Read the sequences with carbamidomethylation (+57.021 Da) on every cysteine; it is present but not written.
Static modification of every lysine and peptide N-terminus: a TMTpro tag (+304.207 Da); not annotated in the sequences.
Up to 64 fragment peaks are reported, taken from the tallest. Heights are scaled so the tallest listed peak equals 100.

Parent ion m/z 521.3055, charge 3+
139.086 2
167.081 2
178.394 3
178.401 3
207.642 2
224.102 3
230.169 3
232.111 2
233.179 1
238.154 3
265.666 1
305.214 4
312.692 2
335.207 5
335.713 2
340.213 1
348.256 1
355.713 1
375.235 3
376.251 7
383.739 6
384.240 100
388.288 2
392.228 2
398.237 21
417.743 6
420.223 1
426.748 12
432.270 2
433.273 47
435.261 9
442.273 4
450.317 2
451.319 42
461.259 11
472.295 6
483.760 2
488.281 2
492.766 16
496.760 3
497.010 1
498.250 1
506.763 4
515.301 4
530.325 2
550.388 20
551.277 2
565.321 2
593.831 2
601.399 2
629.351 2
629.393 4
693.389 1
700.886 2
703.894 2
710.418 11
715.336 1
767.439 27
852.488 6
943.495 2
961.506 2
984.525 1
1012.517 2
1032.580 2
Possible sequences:
#1 AGPVS[Dehydrated]PGCVK | probable
Mods: dehydration on S5 | Calculated mass: 1560.8943 Da | Bonds covered: 8 of 9 | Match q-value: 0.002 | Taxon: Homo sapiens | Neutral mass: 1560.895 Da | Order not shown by the fragments: S5-P6
Peak assignments: 433.273 b2, 451.319 y1, 767.439 y4, 550.388 y2, 710.418 y3, 376.251 b1, 852.488 b7, 305.214 whole tag, 515.301 precursor-H2O³⁺, 629.393 b4, 224.102 internal S[Dehydrated]PG, 1012.517 b8, 530.325 b3, 139.086 internal S[Dehydrated]P-CO, 601.399 a4, 1032.580 y7, 565.321 y8²⁺, 167.081 internal S[Dehydrated]P, 593.831 y9²⁺, 348.256 a1, 355.713 y3²⁺, 420.223 internal PVS[Dehydrated]PG, 693.389 y3-NH3, 984.525 a8

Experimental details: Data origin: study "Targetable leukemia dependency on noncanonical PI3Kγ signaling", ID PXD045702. The sample was sourced from Homo sapiens. Proteins were digested with trypsin. For these measurements the instrument was Orbitrap Fusion Lumos and fragmentation was done by HCD.